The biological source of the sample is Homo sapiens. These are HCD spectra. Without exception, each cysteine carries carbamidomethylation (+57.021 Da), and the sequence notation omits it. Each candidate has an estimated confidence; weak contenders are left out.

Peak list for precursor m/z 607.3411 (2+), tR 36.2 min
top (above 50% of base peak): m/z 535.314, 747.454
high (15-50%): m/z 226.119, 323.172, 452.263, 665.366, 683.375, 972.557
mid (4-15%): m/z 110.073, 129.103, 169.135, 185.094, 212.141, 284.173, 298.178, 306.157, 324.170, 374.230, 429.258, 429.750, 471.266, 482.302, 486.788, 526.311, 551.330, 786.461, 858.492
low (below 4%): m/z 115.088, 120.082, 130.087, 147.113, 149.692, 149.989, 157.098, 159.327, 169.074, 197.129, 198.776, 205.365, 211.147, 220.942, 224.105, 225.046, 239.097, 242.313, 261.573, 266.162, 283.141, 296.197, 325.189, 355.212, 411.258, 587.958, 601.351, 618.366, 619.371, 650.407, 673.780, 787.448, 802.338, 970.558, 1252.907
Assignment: GSPPQPVVPAHK [99%]
Elemental formula: C55H88N16O15 | Calculated monoisotopic mass: 1212.6615 Da | Mass error: +5.1 ppm | Bond coverage: 9 of 11 | Species: Homo sapiens | Order not fixed by the main ion series: G1-S2, P4-Q5
Ions assigned:
147.113,y(1)
284.173,y(2)
355.212,y(3)
452.263,y(4)
551.330,y(5)
650.407,y(6)
747.454,y(7)
374.230,y(7)++
972.557,y(9)
486.788,y(9)++
535.314,y(10)++
129.103,y(1)-H2O
130.087,y(1)-NH3
266.162,y(2)-H2O
858.492,y(8)-NH3
429.750,y(8)-NH3++
224.105,b(3)-H2O
157.098,int SP-CO
169.135,int PV-CO
185.094,int SP
197.129,int PV
226.119,int PQ
296.197,int PVV
306.157,int PAH
323.172,int PPQ
325.189,int QPV
601.351,int PVVPAH
618.366,int PPQPVV
110.073,imm H